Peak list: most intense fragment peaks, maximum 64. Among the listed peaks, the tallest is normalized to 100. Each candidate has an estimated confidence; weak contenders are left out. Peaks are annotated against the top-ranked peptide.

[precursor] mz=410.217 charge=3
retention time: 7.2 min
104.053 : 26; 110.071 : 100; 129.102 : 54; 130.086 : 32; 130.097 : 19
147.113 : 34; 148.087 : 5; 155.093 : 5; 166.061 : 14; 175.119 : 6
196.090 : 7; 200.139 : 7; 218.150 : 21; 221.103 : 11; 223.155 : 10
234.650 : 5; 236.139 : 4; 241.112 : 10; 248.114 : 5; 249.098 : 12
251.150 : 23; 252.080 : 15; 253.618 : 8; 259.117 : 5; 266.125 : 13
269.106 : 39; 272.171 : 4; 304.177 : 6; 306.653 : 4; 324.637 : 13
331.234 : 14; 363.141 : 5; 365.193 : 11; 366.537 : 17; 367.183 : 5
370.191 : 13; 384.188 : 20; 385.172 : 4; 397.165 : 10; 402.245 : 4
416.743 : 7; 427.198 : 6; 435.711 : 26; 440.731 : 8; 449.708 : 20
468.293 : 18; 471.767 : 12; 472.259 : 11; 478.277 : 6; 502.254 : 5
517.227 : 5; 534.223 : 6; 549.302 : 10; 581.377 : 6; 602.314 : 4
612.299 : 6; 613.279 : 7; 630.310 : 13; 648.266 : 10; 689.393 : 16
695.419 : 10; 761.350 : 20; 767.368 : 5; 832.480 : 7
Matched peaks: 147.113 = y1, 218.150 = y2, 331.234 = y3, 468.293 = y4, 234.650 = y4(2+), 581.377 = y5, 695.419 = y6, 832.480 = y7, 416.743 = y7(2+), 549.302 = y9(2+), 366.537 = y9(3+), 269.106 = b2, 397.165 = b3, 534.223 = b4, 648.266 = b5, 324.637 = b5(2+), 761.350 = b6, 449.708 = b7(2+), 129.102 = y1-H2O, 130.086 = y1-NH3, 200.139 = y2-H2O, 472.259 = y8-NH3(2+), 241.112 = a2, 223.155 = int. IH-CO, 251.150 = int. IH, 266.125 = int. HQ, 365.193 = int. HNI, 478.277 = int. NIHL, 502.254 = int. HNIH, 517.227 = int. HQHN, 104.053 = imm(M), 110.071 = imm(H)
Peptide candidates:
- MHQHNIHLAK (confidence 0.99)
PTMs: none
Molecular formula: C53H85N19O13S
Theoretical neutral mass: 1227.6295 Da
Intensity explained: 67%
Backbone bonds with an ion: 9 of 9
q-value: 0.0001
Protein: Nicotinamide/nicotinic acid mononucleotide adenylyltransferase 3 (NMNAT3, Q96T66)
Organism: Homo sapiens
Residues the ladder does not order: none

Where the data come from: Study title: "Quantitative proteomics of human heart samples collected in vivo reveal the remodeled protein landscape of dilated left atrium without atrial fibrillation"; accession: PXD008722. The analysed material came from Homo sapiens. The proteins were cleaved with trypsin. Spectra were recorded on Q Exactive using HCD fragmentation.